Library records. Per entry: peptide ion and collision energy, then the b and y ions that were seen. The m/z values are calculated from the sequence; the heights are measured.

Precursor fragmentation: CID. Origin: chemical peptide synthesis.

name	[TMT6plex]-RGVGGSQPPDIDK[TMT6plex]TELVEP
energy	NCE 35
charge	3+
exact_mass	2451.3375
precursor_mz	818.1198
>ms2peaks
436.251, 187 b7 2+
484.777, 125 b8 2+
590.817, 1000 b10 2+
647.359, 62 b11 2+
694.380, 62 y10 2+
704.873, 625 b12 2+
791.432, 312 y12 2+
871.495, 437 b7
883.502, 125 b13 2+
998.547, 375 b15 2+
1044.614, 187 y7
1055.089, 563 b16 2+
1104.623, 1000 b17 2+
1159.641, 62 y8
1169.144, 1000 b18 2+
1180.627, 125 b10
1272.725, 250 y9
//

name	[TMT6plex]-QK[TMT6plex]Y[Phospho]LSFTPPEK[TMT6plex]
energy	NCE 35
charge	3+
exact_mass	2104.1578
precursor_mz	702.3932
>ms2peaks
301.689, 120 y3 2+
350.216, 750 y4 2+
358.229, 100 b1
376.276, 460 y1
400.739, 30 y5 2+
479.762, 100 b3 2+
505.318, 370 y2
536.304, 240 b4 2+
579.820, 220 b5 2+
602.371, 1000 y3
653.354, 580 b6 2+
695.846, 120 y9 2+
715.487, 10 b2
752.404, 100 b8 2+
800.472, 380 y5
865.452, 90 b10 2+
874.475, 110 y10 2+
947.540, 110 y6
958.516, 10 b3
1034.572, 100 y7
1071.600, 30 b4
1147.656, 20 y8
1158.632, 20 b5
1305.701, 40 b6
1390.686, 30 y9
1406.749, 90 b7
//

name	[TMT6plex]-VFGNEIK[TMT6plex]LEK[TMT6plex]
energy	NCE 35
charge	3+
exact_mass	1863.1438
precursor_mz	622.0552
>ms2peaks
329.239, 185 b1
376.276, 278 y1
476.307, 93 b2
488.334, 167 y4 2+
505.318, 148 y2
533.328, 37 b3
544.876, 370 y5 2+
609.397, 93 y6 2+
623.882, 37 b7 2+
647.371, 56 b4
666.419, 93 y7 2+
680.424, 167 b8 2+
694.929, 278 y8 2+
744.945, 296 b9 2+
768.464, 1000 y9 2+
776.414, 278 b5
889.498, 74 b6
975.660, 56 y4
1088.744, 37 y5
//